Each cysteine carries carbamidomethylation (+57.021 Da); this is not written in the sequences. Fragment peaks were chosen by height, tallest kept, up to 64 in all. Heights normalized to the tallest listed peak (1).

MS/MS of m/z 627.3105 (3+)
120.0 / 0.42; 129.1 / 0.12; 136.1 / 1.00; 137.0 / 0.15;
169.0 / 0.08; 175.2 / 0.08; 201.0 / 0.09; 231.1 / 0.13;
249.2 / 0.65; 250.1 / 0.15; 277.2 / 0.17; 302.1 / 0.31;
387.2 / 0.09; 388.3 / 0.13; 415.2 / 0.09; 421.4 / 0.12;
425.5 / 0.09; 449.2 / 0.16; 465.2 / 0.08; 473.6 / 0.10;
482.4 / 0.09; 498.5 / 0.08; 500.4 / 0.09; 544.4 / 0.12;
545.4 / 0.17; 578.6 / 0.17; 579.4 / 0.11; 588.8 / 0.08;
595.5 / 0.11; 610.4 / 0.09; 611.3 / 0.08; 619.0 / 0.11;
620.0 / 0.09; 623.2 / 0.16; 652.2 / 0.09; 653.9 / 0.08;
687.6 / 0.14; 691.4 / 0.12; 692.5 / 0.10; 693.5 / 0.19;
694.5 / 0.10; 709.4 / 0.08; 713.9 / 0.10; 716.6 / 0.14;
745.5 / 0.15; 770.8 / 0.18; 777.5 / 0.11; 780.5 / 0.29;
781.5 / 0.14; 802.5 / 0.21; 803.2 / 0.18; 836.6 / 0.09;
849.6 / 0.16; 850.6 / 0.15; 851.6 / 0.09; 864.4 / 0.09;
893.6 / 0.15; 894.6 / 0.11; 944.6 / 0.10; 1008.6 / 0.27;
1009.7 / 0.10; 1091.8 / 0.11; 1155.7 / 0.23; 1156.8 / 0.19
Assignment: YLDDAFFDLSSAM[+15.9949]LKK
ID confidence: confident
Other candidates: none
Precursor mass error: +1.2 ppm; Cleavages seen: 9 of 15; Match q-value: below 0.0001; Protein's organism: Toxoplasma gondii; Residues the ladder does not order: Y1-L2, S11-M13, L14-K16
Peak assignments:
120.0 imm(F)
136.1 imm(Y)
249.2 a(2)
277.2 b(2)
388.3 y(3)
578.6 y(10)(2+)
652.2 y(11)(2+)
687.6 y(12)(2+)
693.5 y(6)
694.5 y(6) isotope
780.5 y(7)
781.5 y(7) isotope
802.5 y(14)(2+)
893.6 y(8)
1008.6 y(9)
1009.7 y(9) isotope
1155.7 y(10)
1156.8 y(10) isotope

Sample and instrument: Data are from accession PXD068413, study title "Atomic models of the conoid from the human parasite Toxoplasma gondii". Sample organism: Toxoplasma gondii. Proteins were cut into peptides with trypsin. The experiment used Orbitrap Eclipse as its mass spectrometer. Expect fragment mass errors of up to 0.5 m/z.